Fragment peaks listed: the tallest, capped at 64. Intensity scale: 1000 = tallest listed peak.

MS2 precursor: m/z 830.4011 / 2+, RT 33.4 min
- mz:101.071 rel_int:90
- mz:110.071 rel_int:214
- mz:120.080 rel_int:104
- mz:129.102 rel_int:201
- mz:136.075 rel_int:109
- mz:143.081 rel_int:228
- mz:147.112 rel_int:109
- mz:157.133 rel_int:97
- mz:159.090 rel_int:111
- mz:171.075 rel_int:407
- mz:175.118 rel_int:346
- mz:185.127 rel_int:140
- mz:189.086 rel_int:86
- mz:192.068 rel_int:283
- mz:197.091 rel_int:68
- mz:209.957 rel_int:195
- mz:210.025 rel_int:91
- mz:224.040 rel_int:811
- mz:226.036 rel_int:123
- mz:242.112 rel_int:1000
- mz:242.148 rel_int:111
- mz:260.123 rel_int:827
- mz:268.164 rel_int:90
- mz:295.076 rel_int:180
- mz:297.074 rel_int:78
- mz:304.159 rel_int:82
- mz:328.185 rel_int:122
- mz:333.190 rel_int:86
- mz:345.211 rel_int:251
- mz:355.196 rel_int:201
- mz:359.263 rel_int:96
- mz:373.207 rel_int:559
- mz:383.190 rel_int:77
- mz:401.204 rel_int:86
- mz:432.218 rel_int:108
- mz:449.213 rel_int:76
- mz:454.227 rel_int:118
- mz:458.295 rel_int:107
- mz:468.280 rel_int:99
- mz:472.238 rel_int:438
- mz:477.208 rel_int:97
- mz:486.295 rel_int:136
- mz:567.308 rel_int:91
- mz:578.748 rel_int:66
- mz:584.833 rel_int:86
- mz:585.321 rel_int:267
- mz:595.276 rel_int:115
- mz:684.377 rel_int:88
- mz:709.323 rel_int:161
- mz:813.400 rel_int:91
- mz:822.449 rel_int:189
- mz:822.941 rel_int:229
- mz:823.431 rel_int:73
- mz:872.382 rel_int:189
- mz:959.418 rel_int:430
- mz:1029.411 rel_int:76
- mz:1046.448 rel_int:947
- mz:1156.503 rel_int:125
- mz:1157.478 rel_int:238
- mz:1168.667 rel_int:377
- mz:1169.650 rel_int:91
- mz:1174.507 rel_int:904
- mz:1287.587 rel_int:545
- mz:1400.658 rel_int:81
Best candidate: STALLQSSYNYQER
Posterior probability: 99%
Mods: none
Chemical formula: C71H110N20O26
Theoretical neutral mass: 1658.7900 Da
Bond coverage: 12 of 13
Annotation: 101.071 imm Q; 136.075 imm Y; 157.133 int AL-CO; 171.075 b(2)-H2O; 175.118 y(1); 185.127 int AL; 189.086 b(2); 242.112 b(3)-H2O; 242.148 int LQ; 260.123 b(3); 304.159 y(2); 345.211 a(4); 355.196 b(4)-H2O; 373.207 b(4); 432.218 y(3); 458.295 a(5); 468.280 b(5)-H2O; 486.295 b(5); 578.748 y(9)-H2O^2; 595.276 y(4); 709.323 y(5); 872.382 y(6); 959.418 y(7); 1046.448 y(8); 1156.503 y(9)-H2O; 1157.478 y(9)-NH3; 1174.507 y(9); 1287.587 y(10)

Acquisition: The protease used was trypsin. Mass spectrometer used: Q Exactive HF.